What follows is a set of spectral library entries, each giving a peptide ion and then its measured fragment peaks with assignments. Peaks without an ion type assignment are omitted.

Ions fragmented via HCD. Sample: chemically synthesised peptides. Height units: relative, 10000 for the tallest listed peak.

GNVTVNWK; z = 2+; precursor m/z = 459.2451
129.102   931 <y1-H2O>
147.112   1273 <y1>
155.045   1282 <b2-NH3>
172.071   7017 <b2>
173.128   413 <int. VT-CO>
201.123   825 <int. VT>
243.145   795 <a3>
271.139   1230 <b3>
315.167   455 <int. NVT>
333.190   1400 <y2>
355.161   1566 <b4-NH3>
372.188   430 <b4>
373.712   552 <y6++>
447.235   1971 <y3>
450.237   601 <precursor-H2O++>
546.302   4985 <y4>
647.350   10000 <y5>
746.417   3369 <y6>
Est. probability: 0.99